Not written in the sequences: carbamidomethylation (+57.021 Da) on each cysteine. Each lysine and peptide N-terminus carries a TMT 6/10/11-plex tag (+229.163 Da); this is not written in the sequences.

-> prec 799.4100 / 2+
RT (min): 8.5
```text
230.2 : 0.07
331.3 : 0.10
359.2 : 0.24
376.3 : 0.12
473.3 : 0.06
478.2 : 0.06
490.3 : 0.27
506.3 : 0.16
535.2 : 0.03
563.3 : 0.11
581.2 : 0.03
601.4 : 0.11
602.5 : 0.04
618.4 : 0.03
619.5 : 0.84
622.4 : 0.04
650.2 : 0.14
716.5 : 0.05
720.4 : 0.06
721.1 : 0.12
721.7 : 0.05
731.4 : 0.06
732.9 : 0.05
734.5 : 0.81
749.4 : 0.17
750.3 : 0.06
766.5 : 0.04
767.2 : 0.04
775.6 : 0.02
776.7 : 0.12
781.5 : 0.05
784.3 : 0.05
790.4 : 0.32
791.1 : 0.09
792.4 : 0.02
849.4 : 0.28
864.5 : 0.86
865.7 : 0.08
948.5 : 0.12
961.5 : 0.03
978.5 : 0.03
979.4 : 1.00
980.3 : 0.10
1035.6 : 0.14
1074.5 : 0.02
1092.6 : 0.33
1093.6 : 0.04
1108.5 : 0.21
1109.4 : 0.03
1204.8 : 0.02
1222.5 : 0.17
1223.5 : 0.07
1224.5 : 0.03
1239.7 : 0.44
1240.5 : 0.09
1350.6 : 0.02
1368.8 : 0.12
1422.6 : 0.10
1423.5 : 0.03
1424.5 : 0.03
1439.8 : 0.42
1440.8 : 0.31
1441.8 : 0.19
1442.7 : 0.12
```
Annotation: 331.3 (a_1); 359.2 (b_1); 376.3 (y_1); 473.3 (y_2-NH3); 478.2 (a_2); 490.3 (y_2); 506.3 (b_2); 535.2 (a_3); 563.3 (b_3); 601.4 (y_3-H2O); 602.5 (y_3-H2O M+1); 619.5 (y_3); 622.4 (a_4); 650.2 (b_4); 716.5 (y_4-H2O); 731.4 (b_5-H2O); 734.5 (y_4); 749.4 (b_5); 750.3 (b_5 M+1); 790.4 (precursor-H2O++); 849.4 (y_5); 864.5 (b_6); 948.5 (y_6); 961.5 (b_7-H2O); 979.4 (b_7); 980.3 (b_7 M+1); 1035.6 (y_7); 1074.5 (y_8-H2O); 1092.6 (y_8); 1093.6 (y_8 M+1); 1108.5 (b_8); 1109.4 (b_8 M+1); 1222.5 (b_9); 1223.5 (b_9 M+1); 1239.7 (y_9); 1240.5 (y_9 M+1)
Potential peptides:
1. EFGSVDDENK (0.99)
Mods: only the fixed ones
Molecular formula: C63[13C]8H110N14[15N]2O25
Share of listed intensity explained: 77%
Cleavages seen: 9 of 9
Species: Homo sapiens
Measured neutral mass: 1596.805 Da
Stretches of unproven order: none

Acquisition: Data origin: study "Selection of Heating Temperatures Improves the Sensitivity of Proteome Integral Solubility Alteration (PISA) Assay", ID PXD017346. Sample origin: Homo sapiens. Recorded for this sample: material: cell line lysate. Protein digestion was performed with trypsin. The mass spectrometer used was Orbitrap Fusion, with CID as the fragmentation method. Fragments were measured at unit resolution, so match them within 0.5 m/z.